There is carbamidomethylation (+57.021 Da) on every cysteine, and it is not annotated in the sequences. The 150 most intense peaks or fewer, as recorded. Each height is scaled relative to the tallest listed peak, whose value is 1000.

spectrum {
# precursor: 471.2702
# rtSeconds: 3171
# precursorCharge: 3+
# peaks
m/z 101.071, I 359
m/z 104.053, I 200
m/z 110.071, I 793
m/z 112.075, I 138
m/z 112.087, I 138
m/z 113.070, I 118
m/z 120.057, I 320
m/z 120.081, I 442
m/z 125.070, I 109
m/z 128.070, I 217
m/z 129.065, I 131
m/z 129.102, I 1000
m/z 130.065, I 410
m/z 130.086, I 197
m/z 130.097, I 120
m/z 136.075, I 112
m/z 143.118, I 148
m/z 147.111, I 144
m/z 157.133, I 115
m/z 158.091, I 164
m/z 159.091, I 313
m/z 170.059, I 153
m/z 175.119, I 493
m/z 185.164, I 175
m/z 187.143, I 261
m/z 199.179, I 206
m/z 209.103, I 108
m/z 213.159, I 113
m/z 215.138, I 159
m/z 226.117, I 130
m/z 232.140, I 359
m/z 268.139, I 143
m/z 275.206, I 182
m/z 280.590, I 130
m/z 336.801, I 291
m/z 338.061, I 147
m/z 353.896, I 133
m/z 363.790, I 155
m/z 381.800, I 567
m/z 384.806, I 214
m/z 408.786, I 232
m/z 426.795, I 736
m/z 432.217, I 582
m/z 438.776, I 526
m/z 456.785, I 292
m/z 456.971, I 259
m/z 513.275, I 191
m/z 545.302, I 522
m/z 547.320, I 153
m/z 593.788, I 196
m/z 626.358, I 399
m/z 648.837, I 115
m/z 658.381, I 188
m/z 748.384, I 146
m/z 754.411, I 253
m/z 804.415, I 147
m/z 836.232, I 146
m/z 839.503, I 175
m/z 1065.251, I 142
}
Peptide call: QREVLQLLAEGR, confident
Modified residues: none; Elemental formula: C60H106N20O19; Monoisotopic mass: 1410.7943 Da; Mass error: -3.9 ppm; Backbone bonds with an ion: 7 of 11; From protein: Response regulator, LuxR family (NITMOv2_4017, A0A0K2GHK1); Location: 155-166; Observed mass: 1410.789 Da; Stretches of unproven order: Q1-V4, A9-E10
What each peak is: 101.071 a1 | 112.087 R-NH3 immonium | 158.091 y1-NH3 | 175.119 y1 | 232.140 y2 | 268.139 b2-NH3 | 432.217 y4 | 513.275 b4 | 545.302 y5 | 626.358 b5 | 658.381 y6 | 754.411 b6

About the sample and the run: The sample analysed here came from Nitrospira moscoviensis. Sample details: run type: fraction series; strain: M-1; genome: NZ_CP011801.1; material: cells; medium: NOB mineral salts medium with nitrite; setting: membrane bioreactor, steady state; extract: soluble protein fraction, high pH reversed-phase fractionated; fraction: high pH fraction 6. Enzymatic digestion was performed using trypsin. Acquisition was done on Q Exactive.